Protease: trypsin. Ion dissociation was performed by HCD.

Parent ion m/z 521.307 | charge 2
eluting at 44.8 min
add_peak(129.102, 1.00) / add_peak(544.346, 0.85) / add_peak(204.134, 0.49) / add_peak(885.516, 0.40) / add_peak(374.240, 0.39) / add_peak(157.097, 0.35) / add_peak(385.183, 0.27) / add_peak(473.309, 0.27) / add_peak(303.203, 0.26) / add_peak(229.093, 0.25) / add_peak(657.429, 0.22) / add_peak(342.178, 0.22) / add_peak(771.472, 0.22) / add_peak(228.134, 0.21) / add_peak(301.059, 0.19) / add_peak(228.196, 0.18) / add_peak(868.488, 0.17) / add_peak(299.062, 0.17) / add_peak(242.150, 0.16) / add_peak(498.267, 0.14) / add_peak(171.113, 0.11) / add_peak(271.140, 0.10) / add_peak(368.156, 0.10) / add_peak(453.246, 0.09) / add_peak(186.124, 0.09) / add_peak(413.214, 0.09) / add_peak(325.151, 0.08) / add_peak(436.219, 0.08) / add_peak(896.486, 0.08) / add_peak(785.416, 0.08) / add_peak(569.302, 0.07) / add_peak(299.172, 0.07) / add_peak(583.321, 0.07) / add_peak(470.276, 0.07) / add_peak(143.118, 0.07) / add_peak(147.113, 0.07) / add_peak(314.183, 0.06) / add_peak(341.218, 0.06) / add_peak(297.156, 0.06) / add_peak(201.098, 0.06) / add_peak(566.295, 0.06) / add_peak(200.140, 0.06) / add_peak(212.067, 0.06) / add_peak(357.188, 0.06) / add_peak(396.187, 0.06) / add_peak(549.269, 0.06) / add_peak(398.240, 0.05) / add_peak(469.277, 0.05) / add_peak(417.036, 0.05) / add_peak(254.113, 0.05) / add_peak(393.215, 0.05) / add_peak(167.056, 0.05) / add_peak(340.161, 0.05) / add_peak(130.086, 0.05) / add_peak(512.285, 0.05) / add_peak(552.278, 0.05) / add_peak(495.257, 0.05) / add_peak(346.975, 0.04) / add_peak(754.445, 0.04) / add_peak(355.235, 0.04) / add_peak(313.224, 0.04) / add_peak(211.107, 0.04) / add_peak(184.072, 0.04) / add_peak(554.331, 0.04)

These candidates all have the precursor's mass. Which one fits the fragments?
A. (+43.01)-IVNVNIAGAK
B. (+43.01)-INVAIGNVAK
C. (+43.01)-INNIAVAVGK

C. Matching the b and y ions to the spectrum gives 5 for A, 6 for B and 14 for C.

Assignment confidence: high
Peak assignments: 147.113 y1 | 204.134 y2 | 303.203 y3 | 374.240 y4 | 473.309 y5 | 544.346 y6 | 657.429 y7 | 771.472 y8 | 885.516 y9 | 157.097 b1 | 271.140 b2 | 385.183 b3 | 498.267 b4 | 569.302 b5 | 130.086 y1-17 | 186.124 y2-18 | 754.445 y8-17 | 868.488 y9-17 | 254.113 b2-17 | 368.156 b3-17 | 552.278 b5-17 | 129.102 a1 | 357.188 a3 | 470.276 a4 | 143.118 internal AV-28 | 171.113 internal AV | 200.140 internal NI-28 | 201.098 internal NN-28 | 228.134 internal NI | 229.093 internal NN | 242.150 internal AVA | 299.172 internal NIA | 341.218 internal AVAV | 342.178 internal NNI | 355.235 internal IAVA | 398.240 internal NIAV | 413.214 internal NNIA